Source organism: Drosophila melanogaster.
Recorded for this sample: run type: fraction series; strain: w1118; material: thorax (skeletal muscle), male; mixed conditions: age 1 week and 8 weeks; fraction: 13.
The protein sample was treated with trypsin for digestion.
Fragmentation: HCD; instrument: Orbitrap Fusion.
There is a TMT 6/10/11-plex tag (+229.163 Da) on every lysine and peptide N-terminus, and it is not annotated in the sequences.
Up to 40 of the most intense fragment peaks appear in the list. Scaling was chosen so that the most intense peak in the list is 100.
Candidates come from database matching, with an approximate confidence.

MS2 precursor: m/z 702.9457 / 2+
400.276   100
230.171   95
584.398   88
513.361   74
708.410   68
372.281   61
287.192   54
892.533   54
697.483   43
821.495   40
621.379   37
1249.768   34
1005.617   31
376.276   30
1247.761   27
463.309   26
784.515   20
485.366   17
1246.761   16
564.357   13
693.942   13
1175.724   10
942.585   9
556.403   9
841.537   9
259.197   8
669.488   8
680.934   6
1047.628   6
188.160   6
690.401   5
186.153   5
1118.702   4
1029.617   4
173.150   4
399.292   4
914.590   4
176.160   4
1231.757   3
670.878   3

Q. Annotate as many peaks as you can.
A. 376.276 is y1 +K, 463.309 is y2 +S, 564.357 is y3 +T, 621.379 is y4 +G, 708.410 is y5 +S, 821.495 is y6 +L, 892.533 is y7 +A, 1005.617 is y8 +I, 1118.702 is y9 +I, 287.192 is b1 +G, 400.276 is b2 +I, 513.361 is b3 +I, 584.398 is b4 +A, 697.483 is b5 +L, 784.515 is b6 +S, 841.537 is b7 +G, 942.585 is b8 +T, 1029.617 is b9 +S, 690.401 is y5-H2O, 259.197 is a1, 372.281 is a2, 485.366 is a3, 556.403 is a4, 669.488 is a5, 914.590 is a8, 693.942 is precursor-H2O²⁺, 230.171 is tag ion

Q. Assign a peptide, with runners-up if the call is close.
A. GIIALSGTSK
Reliability: 99%